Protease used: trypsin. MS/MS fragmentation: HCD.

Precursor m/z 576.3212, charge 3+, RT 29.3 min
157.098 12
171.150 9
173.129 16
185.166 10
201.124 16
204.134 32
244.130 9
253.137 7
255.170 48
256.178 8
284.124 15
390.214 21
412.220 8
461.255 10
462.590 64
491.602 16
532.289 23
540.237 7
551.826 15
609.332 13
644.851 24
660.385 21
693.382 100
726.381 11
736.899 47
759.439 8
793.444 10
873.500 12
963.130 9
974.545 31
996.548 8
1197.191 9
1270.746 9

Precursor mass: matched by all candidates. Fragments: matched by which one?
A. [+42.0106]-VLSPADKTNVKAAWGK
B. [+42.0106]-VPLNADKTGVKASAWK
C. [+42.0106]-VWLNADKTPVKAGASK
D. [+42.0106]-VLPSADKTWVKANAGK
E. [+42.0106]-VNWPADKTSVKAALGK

Option A. The b and y ions that match come to 15 for A, 1 for B, 1 for C, 9 for D and 2 for E.

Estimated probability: 0.99
What each peak is: 173.129 -> internal LS-CO | 201.124 -> internal LS | 204.134 -> y2 | 244.130 -> internal DK | 255.170 -> b2 | 284.124 -> internal PAD | 390.214 -> y3 | 412.220 -> internal PADK | 461.255 -> y4 | 462.590 -> y13 3+ | 491.602 -> y14 3+ | 532.289 -> y5 | 551.826 -> y10 2+ | 609.332 -> y11 2+ | 644.851 -> y12 2+ | 660.385 -> y6 | 693.382 -> y13 2+ | 736.899 -> y14 2+ | 759.439 -> y7 | 793.444 -> y15 2+ | 873.500 -> y8 | 974.545 -> y9